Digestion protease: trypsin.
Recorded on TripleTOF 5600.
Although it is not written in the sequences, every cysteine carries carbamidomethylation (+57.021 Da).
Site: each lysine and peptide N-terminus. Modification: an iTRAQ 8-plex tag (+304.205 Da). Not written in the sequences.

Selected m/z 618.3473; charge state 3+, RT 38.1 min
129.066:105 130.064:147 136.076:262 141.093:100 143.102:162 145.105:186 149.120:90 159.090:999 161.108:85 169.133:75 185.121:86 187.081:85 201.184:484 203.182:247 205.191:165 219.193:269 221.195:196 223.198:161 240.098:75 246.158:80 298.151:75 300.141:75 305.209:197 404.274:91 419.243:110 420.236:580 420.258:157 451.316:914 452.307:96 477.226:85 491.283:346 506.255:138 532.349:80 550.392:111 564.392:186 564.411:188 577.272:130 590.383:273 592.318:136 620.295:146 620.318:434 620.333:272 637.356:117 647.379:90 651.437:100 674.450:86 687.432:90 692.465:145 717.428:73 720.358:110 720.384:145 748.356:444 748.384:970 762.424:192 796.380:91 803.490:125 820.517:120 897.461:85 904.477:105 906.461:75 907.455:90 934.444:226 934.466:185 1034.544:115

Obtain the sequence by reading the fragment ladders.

The precursor has m/z 618.3473 and charge 3+, which gives a neutral mass of 1852.020 Da.

y series (read from the C-terminus; start 19.018, water plus a proton):
y1 451.316: +432.298 = K(+304.21)
y2 564.411: +113.095 = L/I
y3 692.465: +128.054 = Q
y4 820.517: +128.052 = Q
MH+ - last y ion: 1032.51 = residues not identified by this step

b ladder as read from the N-terminus, with a proton (1.007) as the base:
b1 420.236: +419.229 = D with the terminal +304.21
b2 491.283: +71.047 = A
b3 620.318: +129.035 = E
b4 748.384: +128.066 = Q
b5 934.466: +186.082 = W

From b 934.466, y 820.517 and the neutral mass: 99.05 = V

The spectrum matches DAEQWVQQLK, whose calculated mass is 1852.030 Da. The ladders do not distinguish L from I.

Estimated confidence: 99%
Labelled peaks:
mz,ion
451.316,y1
564.411,y2
692.465,y3
820.517,y4
420.236,b1
491.283,b2
620.318,b3
748.384,b4
934.466,b5
674.450,y3-18
803.490,y4-17
592.318,a3
720.384,a4
906.461,a5
159.090,W immonium